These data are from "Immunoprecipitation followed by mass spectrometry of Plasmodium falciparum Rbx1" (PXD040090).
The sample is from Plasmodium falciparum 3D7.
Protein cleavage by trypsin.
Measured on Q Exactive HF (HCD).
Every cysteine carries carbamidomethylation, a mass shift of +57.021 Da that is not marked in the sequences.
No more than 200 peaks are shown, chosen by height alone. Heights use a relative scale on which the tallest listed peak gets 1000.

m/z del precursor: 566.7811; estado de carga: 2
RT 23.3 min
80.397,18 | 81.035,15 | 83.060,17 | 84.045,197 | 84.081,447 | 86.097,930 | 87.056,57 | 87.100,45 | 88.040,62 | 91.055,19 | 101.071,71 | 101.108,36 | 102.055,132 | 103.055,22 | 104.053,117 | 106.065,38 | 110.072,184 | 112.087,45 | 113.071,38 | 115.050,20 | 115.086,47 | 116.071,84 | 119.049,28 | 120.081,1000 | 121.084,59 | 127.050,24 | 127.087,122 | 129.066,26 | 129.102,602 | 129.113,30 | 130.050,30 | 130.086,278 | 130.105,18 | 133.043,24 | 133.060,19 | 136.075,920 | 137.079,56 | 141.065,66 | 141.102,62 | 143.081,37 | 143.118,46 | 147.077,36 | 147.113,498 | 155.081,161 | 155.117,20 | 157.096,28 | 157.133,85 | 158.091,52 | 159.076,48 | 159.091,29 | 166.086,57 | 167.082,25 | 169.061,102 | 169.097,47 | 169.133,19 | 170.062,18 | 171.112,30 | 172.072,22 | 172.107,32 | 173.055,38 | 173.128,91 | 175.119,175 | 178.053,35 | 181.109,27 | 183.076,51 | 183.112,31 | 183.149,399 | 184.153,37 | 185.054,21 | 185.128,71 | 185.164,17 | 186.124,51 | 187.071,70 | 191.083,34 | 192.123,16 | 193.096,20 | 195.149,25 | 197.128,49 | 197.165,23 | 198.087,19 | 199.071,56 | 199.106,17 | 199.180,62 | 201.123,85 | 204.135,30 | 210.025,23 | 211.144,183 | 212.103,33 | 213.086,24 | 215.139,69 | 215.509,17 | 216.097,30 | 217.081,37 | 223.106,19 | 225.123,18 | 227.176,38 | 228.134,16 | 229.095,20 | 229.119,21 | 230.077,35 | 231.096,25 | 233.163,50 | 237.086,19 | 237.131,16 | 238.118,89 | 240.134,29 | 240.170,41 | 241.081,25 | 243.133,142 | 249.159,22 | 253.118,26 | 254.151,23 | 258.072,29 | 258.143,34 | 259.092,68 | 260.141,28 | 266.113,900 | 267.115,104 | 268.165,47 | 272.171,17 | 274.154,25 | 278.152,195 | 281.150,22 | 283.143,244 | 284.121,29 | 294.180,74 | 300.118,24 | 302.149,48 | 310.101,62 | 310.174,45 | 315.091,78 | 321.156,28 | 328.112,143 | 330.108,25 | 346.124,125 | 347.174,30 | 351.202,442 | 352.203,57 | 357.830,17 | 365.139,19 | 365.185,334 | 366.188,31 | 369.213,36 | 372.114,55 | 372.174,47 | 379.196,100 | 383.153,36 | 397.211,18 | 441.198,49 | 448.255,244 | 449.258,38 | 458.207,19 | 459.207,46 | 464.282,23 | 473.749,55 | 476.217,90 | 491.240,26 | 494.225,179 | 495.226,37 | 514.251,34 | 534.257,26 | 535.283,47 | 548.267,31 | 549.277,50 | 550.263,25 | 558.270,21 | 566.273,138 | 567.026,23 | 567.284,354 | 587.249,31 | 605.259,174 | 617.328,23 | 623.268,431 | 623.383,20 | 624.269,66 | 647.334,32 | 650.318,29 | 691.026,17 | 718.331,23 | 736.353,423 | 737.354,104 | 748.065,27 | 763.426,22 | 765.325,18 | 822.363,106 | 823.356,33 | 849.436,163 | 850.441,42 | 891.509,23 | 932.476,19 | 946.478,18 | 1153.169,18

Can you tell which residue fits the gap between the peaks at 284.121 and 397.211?
The peaks are 113.090 apart, matching leucine or isoleucine (L/I) with residue mass 113.084.

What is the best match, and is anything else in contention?
EGPLIEESMK
Match confidence: very high, 99%
Could also be: -

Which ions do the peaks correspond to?
147.113 y1, 278.152 y2, 365.185 y3, 494.225 y4, 623.268 y5, 736.353 y6, 849.436 y7, 473.749 y8++, 187.071 b2, 284.121 b3, 397.211 b4, 129.102 y1-H2O, 130.086 y1-NH3, 260.141 y2-H2O, 347.174 y3-H2O, 476.217 y4-H2O, 605.259 y5-H2O, 169.061 b2-H2O, 266.113 b3-H2O, 379.196 b4-H2O, 102.055 a1, 159.076 a2, 369.213 a4, 558.270 precursor-NH3++, 268.165 internal GPL, 328.112 internal EES-H2O, 346.124 internal EES, 372.174 internal IEE, 459.207 internal IEES, 84.045 Imm-E-H2O, 84.081 Imm-K-NH3, 86.097 Imm-L/I, 101.108 Imm-K, 104.053 Imm-M, 87.100 Imm-L/I iso1, 170.062 b2-H2O iso1, 267.115 b3-H2O iso1, 366.188 y3 iso1, 495.226 y4 iso1, 624.269 y5 iso1, 737.354 y6 iso1, 850.441 y7 iso1

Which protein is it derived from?
U5 small nuclear ribonucleoprotein component, putative (PF3D7_1003800, Q8IJZ9), residues 1042 to 1051.

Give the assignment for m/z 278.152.
That's y2 at m/z 278.152, in other words the last 2 residues (MK), charge 1+.

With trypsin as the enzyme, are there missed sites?
It has none.

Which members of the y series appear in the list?
y1, y2, y3, y4, y5, y6, y7 and y8.